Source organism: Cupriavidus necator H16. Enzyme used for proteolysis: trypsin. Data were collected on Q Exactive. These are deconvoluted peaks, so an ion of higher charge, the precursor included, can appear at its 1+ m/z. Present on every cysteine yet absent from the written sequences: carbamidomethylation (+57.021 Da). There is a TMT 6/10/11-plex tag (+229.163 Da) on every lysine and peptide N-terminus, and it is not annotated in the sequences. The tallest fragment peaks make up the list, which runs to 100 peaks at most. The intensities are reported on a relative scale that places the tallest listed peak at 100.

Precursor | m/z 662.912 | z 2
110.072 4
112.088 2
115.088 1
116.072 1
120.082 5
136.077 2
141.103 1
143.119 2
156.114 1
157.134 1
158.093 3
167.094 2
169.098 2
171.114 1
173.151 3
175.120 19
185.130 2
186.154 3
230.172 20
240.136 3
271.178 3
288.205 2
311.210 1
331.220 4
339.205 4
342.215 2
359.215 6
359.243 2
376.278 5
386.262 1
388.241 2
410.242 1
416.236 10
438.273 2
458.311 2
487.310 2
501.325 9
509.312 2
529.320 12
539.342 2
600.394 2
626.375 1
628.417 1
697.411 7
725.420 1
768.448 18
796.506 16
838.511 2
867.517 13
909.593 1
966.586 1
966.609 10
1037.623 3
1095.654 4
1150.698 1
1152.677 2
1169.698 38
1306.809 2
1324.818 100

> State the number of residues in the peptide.
A total of 11 residues.

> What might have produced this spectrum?
  EGLPAAVVALR	0.99

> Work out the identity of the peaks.
112.088 is R-NH3 immonium, 158.093 is y1-NH3, 175.120 is y1, 230.172 is whole tag, 240.136 is int(PAA), 271.178 is y2-NH3, 288.205 is y2, 331.220 is a1, 339.205 is int(GLPA), 342.215 is y3-NH3, 359.215 is b1, 359.243 is y3, 388.241 is a2, 416.236 is b2, 438.273 is int(PAAVV), 458.311 is y4, 501.325 is a3, 509.312 is int(PAAVVA), 529.320 is b3, 626.375 is b4, 628.417 is y6, 697.411 is b5, 768.448 is b6, 796.506 is y8, 867.517 is b7, 909.593 is y9, 966.586 is b8, 966.609 is y10, 1037.623 is b9, 1150.698 is b10, 1324.818 is precursor

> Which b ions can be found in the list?
b1, b2, b3, b4, b5, b6, b7, b8, b9 and b10.

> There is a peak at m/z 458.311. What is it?
m/z 458.311 is y4: the last 4 residues (VALR), charge 1+.

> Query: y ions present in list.
y1, y2, y3, y4, y6, y8, y9 and y10.

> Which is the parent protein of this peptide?
NAD(P)H-dependent oxidoreductase (H16_A1676, Q0KB16), residues 53 to 63.